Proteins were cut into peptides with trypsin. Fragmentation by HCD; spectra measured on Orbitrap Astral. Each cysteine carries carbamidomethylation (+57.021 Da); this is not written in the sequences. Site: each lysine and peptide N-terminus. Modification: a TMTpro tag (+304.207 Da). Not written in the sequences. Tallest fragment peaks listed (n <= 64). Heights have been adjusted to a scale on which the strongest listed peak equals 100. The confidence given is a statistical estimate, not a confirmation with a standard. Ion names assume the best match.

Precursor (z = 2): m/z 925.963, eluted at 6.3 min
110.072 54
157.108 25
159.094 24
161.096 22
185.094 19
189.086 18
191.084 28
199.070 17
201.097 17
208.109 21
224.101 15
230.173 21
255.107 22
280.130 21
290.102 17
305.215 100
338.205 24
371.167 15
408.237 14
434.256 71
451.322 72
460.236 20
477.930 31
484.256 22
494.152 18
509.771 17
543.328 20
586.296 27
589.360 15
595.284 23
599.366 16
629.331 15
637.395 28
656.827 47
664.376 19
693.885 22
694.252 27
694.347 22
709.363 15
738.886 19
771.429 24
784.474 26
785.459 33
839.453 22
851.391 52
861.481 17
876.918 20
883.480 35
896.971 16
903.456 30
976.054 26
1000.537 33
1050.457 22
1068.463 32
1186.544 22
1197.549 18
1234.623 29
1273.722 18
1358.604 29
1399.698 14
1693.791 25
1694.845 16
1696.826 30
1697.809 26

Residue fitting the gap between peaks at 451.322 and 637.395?
Subtraction gives 186.073, which matches the residue mass of tryptophan (W) (186.079).

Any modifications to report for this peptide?
No, there is none to report.

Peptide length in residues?
Residues: 9.

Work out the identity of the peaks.
y1+: 451.322
y2+: 637.395
y3+: 784.474
y5+: 1000.537
y7++: 629.331
b1+: 434.256
b4+: 851.391
b6-NH3+: 1050.457
a3+: 694.347
Imm-W: 159.094
intact tag: 305.215

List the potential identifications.
ECQEESFWK [confident, 99%]